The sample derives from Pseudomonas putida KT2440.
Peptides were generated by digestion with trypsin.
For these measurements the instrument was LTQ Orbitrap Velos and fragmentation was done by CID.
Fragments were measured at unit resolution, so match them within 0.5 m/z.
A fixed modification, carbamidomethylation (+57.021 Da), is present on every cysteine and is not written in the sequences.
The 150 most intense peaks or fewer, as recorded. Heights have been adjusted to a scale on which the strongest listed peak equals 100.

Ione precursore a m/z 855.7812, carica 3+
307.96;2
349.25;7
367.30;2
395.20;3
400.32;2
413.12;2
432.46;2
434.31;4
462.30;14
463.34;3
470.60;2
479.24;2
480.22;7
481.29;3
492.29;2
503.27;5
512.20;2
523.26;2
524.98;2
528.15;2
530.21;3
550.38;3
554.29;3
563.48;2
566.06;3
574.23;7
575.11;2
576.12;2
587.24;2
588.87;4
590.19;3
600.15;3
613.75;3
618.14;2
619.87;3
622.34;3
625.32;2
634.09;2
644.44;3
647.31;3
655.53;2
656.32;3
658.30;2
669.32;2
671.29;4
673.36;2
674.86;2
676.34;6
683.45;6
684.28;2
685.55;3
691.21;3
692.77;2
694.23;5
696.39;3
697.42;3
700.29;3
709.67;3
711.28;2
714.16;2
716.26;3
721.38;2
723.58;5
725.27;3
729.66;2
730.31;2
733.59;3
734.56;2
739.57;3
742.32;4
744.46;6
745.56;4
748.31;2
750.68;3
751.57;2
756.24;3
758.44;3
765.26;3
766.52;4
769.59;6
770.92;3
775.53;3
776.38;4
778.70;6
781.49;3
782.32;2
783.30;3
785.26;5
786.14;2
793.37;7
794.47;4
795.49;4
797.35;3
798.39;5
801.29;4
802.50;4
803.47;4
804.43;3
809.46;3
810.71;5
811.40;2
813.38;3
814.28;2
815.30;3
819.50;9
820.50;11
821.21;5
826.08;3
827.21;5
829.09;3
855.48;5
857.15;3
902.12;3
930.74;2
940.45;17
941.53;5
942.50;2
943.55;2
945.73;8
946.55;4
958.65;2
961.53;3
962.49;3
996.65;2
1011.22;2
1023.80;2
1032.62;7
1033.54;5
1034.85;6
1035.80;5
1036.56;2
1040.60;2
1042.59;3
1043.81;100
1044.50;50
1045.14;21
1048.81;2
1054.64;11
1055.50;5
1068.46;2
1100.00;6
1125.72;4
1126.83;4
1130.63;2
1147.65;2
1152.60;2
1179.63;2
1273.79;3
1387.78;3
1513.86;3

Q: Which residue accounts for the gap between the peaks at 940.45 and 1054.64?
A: Here the gap is 114.19, a match for asparagine (N) with its residue mass of 114.04.

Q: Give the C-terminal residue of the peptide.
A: K (lysine).

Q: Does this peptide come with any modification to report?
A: Yes. Modification list: cyclisation to pyroglutamate on the N-terminus and oxidation on M10.

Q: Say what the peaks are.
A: 1043.81: y21^2+, 940.45: y10, 462.30: b5-H2O, 1054.64: y11, 945.73: y19^2+, 574.23: y6, 480.22: b5, 744.46: y8, 676.34: b7, 503.27: y5, 1055.50: y11 13C, 941.53: y10 13C, 481.29: b5 13C, 463.34: b5-H2O 13C, 1179.63: b12, 575.11: y6 13C

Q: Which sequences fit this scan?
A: (pyro)-QPASLPVSVM(ox)GLNFANPVGLAAGLDK - high